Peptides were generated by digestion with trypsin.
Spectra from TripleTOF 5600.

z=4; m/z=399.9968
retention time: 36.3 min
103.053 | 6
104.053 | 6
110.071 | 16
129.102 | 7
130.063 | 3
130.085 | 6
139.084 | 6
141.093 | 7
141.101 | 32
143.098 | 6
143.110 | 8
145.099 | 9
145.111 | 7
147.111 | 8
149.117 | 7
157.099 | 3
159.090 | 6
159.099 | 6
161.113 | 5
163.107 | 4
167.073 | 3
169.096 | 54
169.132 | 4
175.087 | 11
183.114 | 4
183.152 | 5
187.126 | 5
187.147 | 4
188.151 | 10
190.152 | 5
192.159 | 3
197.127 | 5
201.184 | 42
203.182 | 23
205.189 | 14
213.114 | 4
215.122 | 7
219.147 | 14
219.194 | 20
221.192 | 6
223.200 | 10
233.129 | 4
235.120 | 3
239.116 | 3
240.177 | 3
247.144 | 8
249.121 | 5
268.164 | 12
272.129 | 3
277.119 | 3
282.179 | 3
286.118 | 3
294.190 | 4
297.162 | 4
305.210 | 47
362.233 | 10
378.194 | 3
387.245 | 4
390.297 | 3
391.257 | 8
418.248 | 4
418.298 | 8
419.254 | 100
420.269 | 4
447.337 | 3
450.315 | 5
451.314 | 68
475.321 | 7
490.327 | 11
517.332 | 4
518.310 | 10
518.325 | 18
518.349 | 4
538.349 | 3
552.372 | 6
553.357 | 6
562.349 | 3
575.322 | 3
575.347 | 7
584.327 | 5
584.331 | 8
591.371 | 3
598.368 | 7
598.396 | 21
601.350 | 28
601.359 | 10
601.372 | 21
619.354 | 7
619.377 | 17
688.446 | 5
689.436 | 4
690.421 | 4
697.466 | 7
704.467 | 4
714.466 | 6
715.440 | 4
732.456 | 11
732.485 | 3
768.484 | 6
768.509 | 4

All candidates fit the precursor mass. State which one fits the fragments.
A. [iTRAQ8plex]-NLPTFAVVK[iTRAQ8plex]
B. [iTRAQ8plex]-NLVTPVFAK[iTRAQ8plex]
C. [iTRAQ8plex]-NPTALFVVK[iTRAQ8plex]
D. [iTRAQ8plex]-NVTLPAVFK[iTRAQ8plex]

(D)

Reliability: 90%
Fragment matches: 419.254 [b1+] | 451.314 [y1+] | 598.396 [y2+] | 518.325 [b2+] | 619.377 [b3+] | 268.164 [int. PAV] | 732.456 [b4+] | 490.327 [a2+] | 601.359 [b3-H2O+] | 391.257 [a1+] | 697.466 [y3+] | 768.484 [y4+] | 715.440 [b4-NH3+] | 591.371 [a3+]